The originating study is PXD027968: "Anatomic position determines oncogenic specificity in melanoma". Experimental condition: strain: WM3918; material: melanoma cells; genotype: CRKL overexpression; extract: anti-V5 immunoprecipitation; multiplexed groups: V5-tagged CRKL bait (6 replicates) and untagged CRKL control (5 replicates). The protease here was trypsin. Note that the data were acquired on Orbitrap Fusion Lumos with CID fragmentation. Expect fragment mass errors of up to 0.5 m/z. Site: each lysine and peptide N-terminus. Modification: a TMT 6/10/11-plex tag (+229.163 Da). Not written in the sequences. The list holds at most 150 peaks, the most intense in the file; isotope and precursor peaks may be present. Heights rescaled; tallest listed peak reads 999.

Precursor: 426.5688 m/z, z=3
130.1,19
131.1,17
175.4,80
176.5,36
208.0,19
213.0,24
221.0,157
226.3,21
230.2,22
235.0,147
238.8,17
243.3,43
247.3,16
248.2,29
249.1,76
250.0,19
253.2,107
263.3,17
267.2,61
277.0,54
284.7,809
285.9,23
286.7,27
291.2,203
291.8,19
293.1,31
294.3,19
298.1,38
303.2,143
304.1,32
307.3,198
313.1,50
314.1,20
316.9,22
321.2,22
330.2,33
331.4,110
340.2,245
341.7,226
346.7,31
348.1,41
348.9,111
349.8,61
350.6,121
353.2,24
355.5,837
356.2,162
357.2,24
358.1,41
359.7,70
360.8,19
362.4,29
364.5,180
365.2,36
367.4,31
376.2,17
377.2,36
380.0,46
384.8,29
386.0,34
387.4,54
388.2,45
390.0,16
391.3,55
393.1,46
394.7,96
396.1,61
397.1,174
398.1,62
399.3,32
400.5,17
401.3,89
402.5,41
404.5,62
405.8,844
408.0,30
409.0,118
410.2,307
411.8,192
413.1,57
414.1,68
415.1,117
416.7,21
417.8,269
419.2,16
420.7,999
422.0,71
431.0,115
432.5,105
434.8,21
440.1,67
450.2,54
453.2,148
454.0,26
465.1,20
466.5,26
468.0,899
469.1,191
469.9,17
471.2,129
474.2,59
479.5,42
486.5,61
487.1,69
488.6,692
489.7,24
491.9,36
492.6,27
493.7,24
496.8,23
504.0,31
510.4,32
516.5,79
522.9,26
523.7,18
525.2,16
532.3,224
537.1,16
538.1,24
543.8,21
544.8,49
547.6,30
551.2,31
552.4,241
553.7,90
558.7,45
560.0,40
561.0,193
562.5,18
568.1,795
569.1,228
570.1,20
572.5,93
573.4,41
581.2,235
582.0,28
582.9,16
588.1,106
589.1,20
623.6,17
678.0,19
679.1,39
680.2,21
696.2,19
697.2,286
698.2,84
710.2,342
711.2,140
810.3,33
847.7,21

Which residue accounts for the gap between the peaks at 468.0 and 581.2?
That is a gap of 113.2, so it matches leucine or isoleucine (L/I) (residue mass 113.1).

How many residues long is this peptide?
A total of 8 residues.

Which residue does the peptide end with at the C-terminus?
That is arginine (R).

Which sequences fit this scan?
THLEHQQR
Confidence in the match: 99%

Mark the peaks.
420.7 parent-18^3+; 468.0 b2; 405.8 y6^2+; 355.5 b4^2+; 284.7 y4^2+; 568.1 y4; 488.6 b6^2+; 710.2 b4; 697.2 y5; 552.4 b7^2+; 581.2 b3; 569.1 y4 isotope; 291.2 b3^2+; 469.1 b2 isotope; 711.2 b4 isotope; 415.1 b5-18^2+; 431.0 y3; 348.9 y5^2+; 698.2 y5 isotope; 440.1 a2; 810.3 y6; 582.0 b3 isotope

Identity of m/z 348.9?
Ion y5^2+ is the peak at m/z 348.9: the last 5 residues (EHQQR), charge 2+.

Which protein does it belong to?
Centromere protein U (CENPU, Q71F23), residues 261 to 268.